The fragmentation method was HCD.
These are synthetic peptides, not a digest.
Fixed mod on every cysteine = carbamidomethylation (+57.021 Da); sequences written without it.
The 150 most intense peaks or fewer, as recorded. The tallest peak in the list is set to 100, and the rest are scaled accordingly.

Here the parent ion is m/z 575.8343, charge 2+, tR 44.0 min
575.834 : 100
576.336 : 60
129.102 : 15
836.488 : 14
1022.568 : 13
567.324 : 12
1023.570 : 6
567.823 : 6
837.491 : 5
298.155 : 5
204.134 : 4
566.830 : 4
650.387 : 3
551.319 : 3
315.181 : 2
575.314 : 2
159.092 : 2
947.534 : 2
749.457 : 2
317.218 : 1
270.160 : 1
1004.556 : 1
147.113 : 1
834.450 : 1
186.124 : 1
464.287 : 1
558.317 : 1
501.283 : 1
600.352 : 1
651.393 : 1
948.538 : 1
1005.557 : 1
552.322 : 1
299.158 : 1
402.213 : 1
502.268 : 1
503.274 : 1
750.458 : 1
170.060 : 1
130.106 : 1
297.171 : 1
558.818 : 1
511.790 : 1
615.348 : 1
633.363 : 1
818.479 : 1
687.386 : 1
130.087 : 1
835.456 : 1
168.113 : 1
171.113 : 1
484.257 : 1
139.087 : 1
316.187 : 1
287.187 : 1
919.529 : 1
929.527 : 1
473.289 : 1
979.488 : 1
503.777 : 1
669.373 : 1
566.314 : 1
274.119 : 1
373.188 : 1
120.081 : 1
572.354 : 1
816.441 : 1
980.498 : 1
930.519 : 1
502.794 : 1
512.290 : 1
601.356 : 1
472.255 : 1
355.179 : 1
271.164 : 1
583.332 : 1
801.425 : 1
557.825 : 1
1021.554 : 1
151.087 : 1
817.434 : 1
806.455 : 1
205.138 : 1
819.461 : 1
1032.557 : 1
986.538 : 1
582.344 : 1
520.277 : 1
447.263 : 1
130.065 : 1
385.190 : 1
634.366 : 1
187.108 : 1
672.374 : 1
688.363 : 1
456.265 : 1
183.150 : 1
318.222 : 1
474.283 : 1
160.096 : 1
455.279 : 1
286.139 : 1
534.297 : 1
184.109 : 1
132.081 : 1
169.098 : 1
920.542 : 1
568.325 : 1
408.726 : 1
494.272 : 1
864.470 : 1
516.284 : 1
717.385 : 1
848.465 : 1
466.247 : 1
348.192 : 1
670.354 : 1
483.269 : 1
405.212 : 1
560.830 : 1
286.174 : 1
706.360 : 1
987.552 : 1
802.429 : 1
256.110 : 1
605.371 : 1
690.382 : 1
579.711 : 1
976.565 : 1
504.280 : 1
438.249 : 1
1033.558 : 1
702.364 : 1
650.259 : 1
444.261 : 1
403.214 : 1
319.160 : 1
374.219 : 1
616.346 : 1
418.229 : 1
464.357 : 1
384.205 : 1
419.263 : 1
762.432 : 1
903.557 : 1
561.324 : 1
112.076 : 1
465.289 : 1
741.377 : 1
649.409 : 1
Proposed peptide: KWSVVSFLGK (firm, 99%)
Elemental formula: C56H87N13O13
Precursor error: -0.5 ppm
Share of listed intensity explained: 95%
Cleavages seen: 9 of 9
Observed mass: 1149.654 Da
Interpreted peaks:
120.081,immonium F
129.102,y1-H2O
130.087,y1-NH3
130.106,y1-H2O 13C
147.113,y1
159.092,immonium W
160.096,immonium W 13C
171.113,int(LG)
186.124,y2-H2O
187.108,y2-NH3
204.134,y2
205.138,y2 13C
256.110,int(WS-H2O)
274.119,int(WS)
286.174,int(SVV)
287.187,a2
297.171,b2-H2O
298.155,b2-NH3
299.158,b2-NH3 13C
315.181,b2
316.187,b2 13C
317.218,y3
318.222,y3 13C
348.192,int(SFL)
355.179,int(WSV-H2O)
373.188,int(WSV)
374.219,a3
384.205,b3-H2O
385.190,b3-NH3
402.213,b3
403.214,b3 13C
405.212,int(SFLG)
408.726,b7-H2O^2
447.263,y4-NH3
464.287,y4
465.289,y4 13C
472.255,int(WSVV)
473.289,a4
483.269,b4-H2O
484.257,b4-NH3
494.272,b9-NH3^2
501.283,b4
511.790,y9^2
512.290,y9^2 13C
534.297,y5-NH3
551.319,y5
552.322,y5 13C
566.830,prec-H2O^2
567.324,prec-NH3^2
567.823,prec-NH3^2 13C
568.325,prec-NH3^2 13C2
572.354,a5
575.834,prec^2
576.336,prec^2 13C
582.344,b5-H2O
600.352,b5
601.356,b5 13C
633.363,y6-NH3
634.366,y6-NH3 13C
650.387,y6
651.393,y6 13C
669.373,b6-H2O
670.354,b6-NH3
687.386,b6
749.457,y7
750.458,y7 13C
806.455,a7
816.441,b7-H2O
818.479,y8-H2O
819.461,y8-NH3
834.450,b7
835.456,b7 13C
836.488,y8
837.491,y8 13C
929.527,b8-H2O
947.534,b8
948.538,b8 13C
976.565,a9
986.538,b9-H2O
1004.556,b9
1005.557,b9 13C
1022.568,y9
1023.570,y9 13C